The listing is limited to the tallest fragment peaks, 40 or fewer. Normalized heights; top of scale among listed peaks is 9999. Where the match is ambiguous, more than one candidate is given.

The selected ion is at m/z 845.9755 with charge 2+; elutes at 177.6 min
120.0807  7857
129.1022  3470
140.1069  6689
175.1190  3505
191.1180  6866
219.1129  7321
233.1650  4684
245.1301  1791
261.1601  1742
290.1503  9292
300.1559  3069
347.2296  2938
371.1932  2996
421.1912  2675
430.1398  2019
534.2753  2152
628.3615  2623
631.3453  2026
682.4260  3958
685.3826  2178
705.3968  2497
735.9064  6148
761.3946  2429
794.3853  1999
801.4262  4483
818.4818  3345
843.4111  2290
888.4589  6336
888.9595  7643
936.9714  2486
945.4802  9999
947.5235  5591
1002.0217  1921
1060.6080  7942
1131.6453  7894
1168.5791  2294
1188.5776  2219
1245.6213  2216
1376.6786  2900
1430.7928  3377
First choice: FLDK(+56.03)ALELNMLSLK
Estimated probability: 90%
Chemical formula: C78H131N17O22S; Calculated mass: 1689.9375 Da; Share of listed intensity explained: 34%; Bond coverage: 7 of 13; Taxon: Homo sapiens; Measured neutral mass: 1689.936 Da; Residues whose order the peaks leave open: F1-L2, D3-K4, N9-L11, S12-K14
Labelled peaks:
- 347.2296: y3
- 705.3968: y6
- 818.4818: y7
- 947.5235: y8
- 1060.6080: y9
- 1131.6453: y10
- 1430.7928: y12
- 261.1601: b2
- 631.3453: b5
- 129.1022: y1-H2O
- 233.1650: a2
- 371.1932: internal DK(+56.03)A
- 120.0807: immonium F

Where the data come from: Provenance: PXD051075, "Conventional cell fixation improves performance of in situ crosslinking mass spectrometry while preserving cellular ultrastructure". Species listed for the study: Escherichia coli and Homo sapiens. The study tests whether pre-fixing cells with 4% formaldehyde, optionally followed by Triton X-100 permeabilization, preserves cell structure and improves in situ protein labeling and crosslinking for crosslinking mass spectrometry. These runs are monovalent NHS-ester labeling experiments in A549 lung carcinoma cells, comparing live cells with formaldehyde-fixed and fixed plus permeabilized cells, to measure the percent of the proteome labeled. The sample: strain: A549; material: cells; treatment: no fixation; dose: 1 mM labeling reagent; time: 30 min labeling; medium: Ham's F-12K with 10% FBS. The sample was digested using trypsin. Recorded with HCD fragmentation (instrument: Orbitrap Eclipse).